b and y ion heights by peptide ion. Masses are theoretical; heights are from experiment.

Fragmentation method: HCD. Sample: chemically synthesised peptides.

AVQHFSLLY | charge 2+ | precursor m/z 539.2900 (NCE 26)
171.113   0.03 "b2"
182.081   1.00 "y1"
295.165   0.27 "y2"
299.171   0.01 "b3"
335.669   0.02 "b6 2+"
392.211   0.05 "b7 2+"
436.230   0.05 "b4"
448.753   0.04 "b8 2+"
583.299   0.11 "b5"
670.331   0.17 "b6"
779.409   0.02 "y6"
783.415   0.98 "b7"
896.499   0.88 "b8"
907.467   0.04 "y7"

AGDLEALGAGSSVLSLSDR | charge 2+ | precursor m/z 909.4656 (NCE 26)
175.119   0.04 "y1"
244.093   0.07 "b3"
290.146   0.03 "y2"
357.177   0.05 "b4"
377.178   0.18 "y3"
486.219   0.09 "b5"
490.262   0.03 "y4"
557.257   0.19 "b6"
577.294   0.13 "y5"
631.341   0.02 "y13 2+"
670.341   0.17 "b7"
690.378   0.13 "y6"
727.362   0.09 "b8"
789.446   0.03 "y7"
798.399   0.10 "b9"
855.421   0.03 "b10"
876.479   0.08 "y8"
963.511   0.10 "y9"
1020.532   0.46 "y10"
1091.569   0.22 "y11"
1148.591   1.00 "y12"
1241.637   0.03 "b14"
1261.675   0.34 "y13"
1328.669   0.03 "b15"
1332.712   0.25 "y14"
1461.754   0.09 "y15"

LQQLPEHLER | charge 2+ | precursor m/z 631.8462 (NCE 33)
175.119   0.10 "y1"
242.150   0.40 "b2"
304.162   0.04 "y2"
370.208   0.36 "b3"
390.704   0.08 "y6 2+"
417.246   0.04 "y3"
447.246   0.03 "y7 2+"
483.293   0.05 "b4"
511.275   0.02 "y8 2+"
554.305   0.11 "y4"
575.304   0.02 "y9 2+"
683.347   0.04 "y5"
780.400   1.00 "y6"
846.447   0.01 "b7"
893.484   0.20 "y7"
1021.543   0.28 "y8"
1088.573   0.01 "b9"
1149.601   0.01 "y9"

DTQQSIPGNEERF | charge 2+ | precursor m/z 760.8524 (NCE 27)
166.086   0.01 "y1"
217.082   0.02 "b2"
322.187   0.01 "y2"
345.140   0.04 "b3"
424.698   0.02 "y7 2+"
451.230   0.02 "y3"
473.199   0.06 "b4"
481.241   0.01 "y8 2+"
560.231   0.08 "b5"
580.273   0.01 "y4"
588.786   0.01 "y10 2+"
652.815   0.01 "y11 2+"
673.315   0.03 "b6"
678.313   0.01 "b12 2+"
694.315   0.01 "y5"
751.337   0.03 "y6"
848.390   1.00 "y7"
961.474   0.06 "y8"
1048.506   0.11 "y9"
1176.564   0.05 "y10"
1304.623   0.01 "y11"

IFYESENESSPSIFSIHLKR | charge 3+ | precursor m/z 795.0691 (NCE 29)
175.119   0.25 "y1"
261.160   0.77 "b2"
416.298   0.10 "y3"
424.223   0.17 "b3"
450.774   0.07 "y7 2+"
553.266   0.12 "b4"
553.357   0.24 "y4"
599.359   0.33 "y10 2+"
640.298   0.06 "b5"
642.875   0.14 "y11 2+"
686.391   0.40 "y12 2+"
750.912   0.13 "y13 2+"
753.473   0.10 "y6"
807.934   0.48 "y14 2+"
872.455   0.23 "y15 2+"
900.541   0.30 "y7"
915.971   0.91 "y16 2+"
980.492   0.59 "y17 2+"
1062.024   1.00 "y18 2+"
1135.558   0.35 "y19 2+"
1197.710   0.48 "y10"
1284.742   0.17 "y11"
1371.774   0.06 "y12"